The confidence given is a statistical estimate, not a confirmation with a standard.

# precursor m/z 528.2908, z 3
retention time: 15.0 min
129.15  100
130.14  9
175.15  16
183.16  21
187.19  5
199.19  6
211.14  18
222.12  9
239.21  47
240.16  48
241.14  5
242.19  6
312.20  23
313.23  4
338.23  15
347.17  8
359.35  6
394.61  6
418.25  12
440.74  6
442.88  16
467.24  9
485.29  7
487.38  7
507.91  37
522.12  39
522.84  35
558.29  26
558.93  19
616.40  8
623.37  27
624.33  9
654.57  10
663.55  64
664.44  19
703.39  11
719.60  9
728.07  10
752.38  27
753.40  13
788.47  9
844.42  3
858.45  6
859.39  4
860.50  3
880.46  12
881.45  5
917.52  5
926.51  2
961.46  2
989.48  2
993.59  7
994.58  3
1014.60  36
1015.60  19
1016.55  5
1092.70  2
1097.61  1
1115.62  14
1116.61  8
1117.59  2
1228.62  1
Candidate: KQSFVLKEGVEYR
Confidence: almost certain, 99%
Could also be: none
Mods: none
Precursor error: -0.6 ppm
Explained intensity: 56%
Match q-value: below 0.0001
Species: Homo sapiens
Observed mass: 1581.851 Da
Residues the ladder does not order: S3-F4, G9-V10
Identified fragments:
| m/z | ion |
|---|---|
| 175.15 | y1 |
| 338.23 | y2 |
| 467.24 | y3 |
| 623.37 | y5 |
| 312.20 | y5++ |
| 752.38 | y6 |
| 880.46 | y7 |
| 440.74 | y7++ |
| 993.59 | y8 |
| 1092.70 | y9 |
| 663.55 | y11++ |
| 728.07 | y12++ |
| 129.15 | b2++ |
| 703.39 | b6 |
| 558.93 | b10++ |
| 239.21 | b2-H2O |
| 240.16 | b2-NH3 |
| 1228.62 | b11-NH3 |
| 522.12 | precursor-H2O+++ |
| 624.33 | y5 13C |
| 753.40 | y6 13C |
| 881.45 | y7 13C |
| 994.58 | y8 13C |

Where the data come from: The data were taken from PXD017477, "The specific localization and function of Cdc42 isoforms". Derived from Homo sapiens. Conditions of this sample: strain: HEK; material: cell lysate; extract: GFP-Trap immunoprecipitation, on-bead trypsin/LysC digest; time: 2 days after transfection. Peptides were produced with trypsin as the protease. Spectra from Orbitrap Fusion, fragmentation method HCD. Expect fragment mass errors of up to 0.5 m/z.